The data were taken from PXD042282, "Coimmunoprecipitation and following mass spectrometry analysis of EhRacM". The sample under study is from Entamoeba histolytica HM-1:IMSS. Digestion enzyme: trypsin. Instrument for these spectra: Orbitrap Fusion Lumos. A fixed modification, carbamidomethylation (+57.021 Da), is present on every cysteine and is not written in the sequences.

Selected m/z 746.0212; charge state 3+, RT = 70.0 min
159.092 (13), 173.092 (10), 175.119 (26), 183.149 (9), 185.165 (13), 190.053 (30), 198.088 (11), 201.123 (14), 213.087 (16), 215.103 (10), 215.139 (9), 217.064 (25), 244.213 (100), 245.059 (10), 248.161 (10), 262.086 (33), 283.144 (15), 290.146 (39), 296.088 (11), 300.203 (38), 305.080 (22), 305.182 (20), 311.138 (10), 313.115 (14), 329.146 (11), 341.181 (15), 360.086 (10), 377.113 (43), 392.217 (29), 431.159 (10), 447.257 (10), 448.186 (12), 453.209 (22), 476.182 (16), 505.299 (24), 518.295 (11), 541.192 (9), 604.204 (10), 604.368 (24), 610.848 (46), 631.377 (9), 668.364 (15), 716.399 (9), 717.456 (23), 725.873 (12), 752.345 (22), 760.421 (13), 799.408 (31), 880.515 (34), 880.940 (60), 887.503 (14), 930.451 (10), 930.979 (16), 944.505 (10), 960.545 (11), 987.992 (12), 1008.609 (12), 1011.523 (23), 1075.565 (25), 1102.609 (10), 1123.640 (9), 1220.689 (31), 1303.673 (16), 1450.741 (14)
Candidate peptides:
#1 M[Oxidation]NDVYFDDPDKYLVLSGTK (prob. 0.99)
Chemical formula: C100H150N22O34S
Mass error: +0.5 ppm
Share of listed intensity explained: 53%
Bond coverage: 16 of 18
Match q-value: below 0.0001
Protein's organism: Entamoeba histolytica
Precursor neutral mass: 2235.042 Da
Residues the ladder does not order: M1-N2, T18-K19
Peaks accounted for:
ion	m/z
y15++	880.940
y11++	610.848
b3	377.113
y8	880.515
b2	262.086
y14++	799.408
y11	1220.689
y4	392.217
y5	505.299
y6	604.368
y7	717.456
y3	305.182
internal-DP	213.087
b4	476.182
internal-YF-CO	283.144
internal-PDK	341.181
y12++	668.364
internal-LS	201.123
b3-CH4SO	313.115
y13	1450.741
y17++	987.992
y9	1008.609
a4	448.186
y13++	725.873
internal-NDV	329.146
b2-CH4SO	198.088
internal-YF	311.138
y2	248.161
b3-NH3	360.086
internal-DV	215.103
b2-NH3	245.059
internal-YFDD	541.192
y10	1123.640
internal-PDKYLV	716.399